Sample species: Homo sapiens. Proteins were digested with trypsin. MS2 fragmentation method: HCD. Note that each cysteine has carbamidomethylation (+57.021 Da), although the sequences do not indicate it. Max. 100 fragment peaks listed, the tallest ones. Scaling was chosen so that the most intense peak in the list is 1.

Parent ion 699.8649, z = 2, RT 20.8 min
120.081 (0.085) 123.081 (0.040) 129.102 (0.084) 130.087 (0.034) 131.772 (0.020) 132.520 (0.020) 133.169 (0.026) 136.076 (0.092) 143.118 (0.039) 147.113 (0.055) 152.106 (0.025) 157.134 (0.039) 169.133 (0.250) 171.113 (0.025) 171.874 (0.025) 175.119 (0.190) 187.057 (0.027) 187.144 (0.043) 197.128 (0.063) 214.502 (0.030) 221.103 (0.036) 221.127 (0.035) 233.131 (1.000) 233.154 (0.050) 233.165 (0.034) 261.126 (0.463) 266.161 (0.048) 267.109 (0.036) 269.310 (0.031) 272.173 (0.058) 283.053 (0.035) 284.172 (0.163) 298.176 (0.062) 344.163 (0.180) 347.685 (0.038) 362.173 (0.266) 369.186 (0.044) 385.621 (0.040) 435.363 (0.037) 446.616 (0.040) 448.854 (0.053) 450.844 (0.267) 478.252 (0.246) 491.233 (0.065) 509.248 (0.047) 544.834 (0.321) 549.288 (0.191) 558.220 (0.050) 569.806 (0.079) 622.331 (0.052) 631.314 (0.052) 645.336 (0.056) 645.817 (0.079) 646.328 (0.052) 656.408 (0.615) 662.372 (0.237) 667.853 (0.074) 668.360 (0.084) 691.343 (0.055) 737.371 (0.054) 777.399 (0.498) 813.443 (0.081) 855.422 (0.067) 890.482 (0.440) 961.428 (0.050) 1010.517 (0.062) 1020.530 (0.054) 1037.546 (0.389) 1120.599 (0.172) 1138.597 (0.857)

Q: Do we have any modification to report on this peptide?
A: Yes. Modification entry: oxidation on M1.

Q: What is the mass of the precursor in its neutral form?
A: With 1.00728 as the proton mass, (m/z − 1.00728) × 2 = 1397.715 Da.

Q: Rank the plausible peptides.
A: M[+15.9949]ITFIDLAGHHK (99%)

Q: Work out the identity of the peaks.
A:
120.08  immonium F
129.10  y1-H2O
130.09  y1-NH3
147.11  y1
197.13  b2-CH4SO
233.13  a2
261.13  b2
266.16  y2-H2O
284.17  y2
298.18  b3-CH4SO
344.16  b3-H2O
362.17  b3
478.25  y4
491.23  b4-H2O
509.25  b4
549.29  y5
569.81  y10++
622.33  b5
662.37  y6
691.34  parent-NH3++
777.40  y7
890.48  y8
1020.53  y9-NH3
1037.55  y9
1120.60  y10-H2O
1138.60  y10

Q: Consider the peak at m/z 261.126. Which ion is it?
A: m/z 261.126 is labelled b2, which refers to the first 2 residues (MI), charge 1+.

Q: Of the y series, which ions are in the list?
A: y1, y2, y4, y5, y6, y7, y8, y9 and y10.